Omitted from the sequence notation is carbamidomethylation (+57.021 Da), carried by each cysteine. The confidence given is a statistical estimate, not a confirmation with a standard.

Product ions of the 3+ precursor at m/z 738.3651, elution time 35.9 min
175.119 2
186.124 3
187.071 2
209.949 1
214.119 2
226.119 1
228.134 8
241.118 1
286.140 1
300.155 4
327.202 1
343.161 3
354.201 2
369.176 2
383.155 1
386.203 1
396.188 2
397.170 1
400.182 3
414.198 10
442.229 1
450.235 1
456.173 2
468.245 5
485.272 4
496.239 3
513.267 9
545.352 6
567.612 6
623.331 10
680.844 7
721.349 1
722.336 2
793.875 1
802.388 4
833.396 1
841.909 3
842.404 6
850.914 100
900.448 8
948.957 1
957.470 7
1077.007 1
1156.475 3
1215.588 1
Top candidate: ADLNVPQDDAGNITEDTRIR
Estimated confidence: 0.90
Modified residues: none
Molecular formula: C90H149N29O36
Calculated monoisotopic mass: 2212.0720 Da
Mass error: +0.7 ppm
Species: Cupriavidus necator
Precursor neutral mass: 2212.073 Da
Fragment assignments:
y1	175.119
y4	545.352
y11^2	623.331
y12^2	680.844
y14^2	802.388
y15^2	850.914
y16^2	900.448
y17^2	957.470
b2	187.071
b3	300.155
b4	414.198
b5	513.267
y14-NH3^2	793.875
y15-H2O^2	841.909
y15-NH3^2	842.404
y17-NH3^2	948.957
b4-H2O	396.188
b4-NH3	397.170
b5-NH3	496.239
b7-NH3	721.349
a4	386.203
a5	485.272
internal NV-CO	186.124
internal NV	214.119
internal PQ	226.119
internal LN	228.134
internal LNV	327.202
internal DLN	343.161
internal DLNV	442.229
internal PQDD	456.173

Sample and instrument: Sample: Cupriavidus necator H16. The sample: strain: H16 (DSM 428); genome: GCA_000009285.2; material: whole cells; setting: chemostat steady state; medium: minimal medium, ammonium limitation (fructose carbon source); dilution rate: 0.20 per hour. The proteins had been digested by trypsin. Acquired on Q Exactive HF with HCD.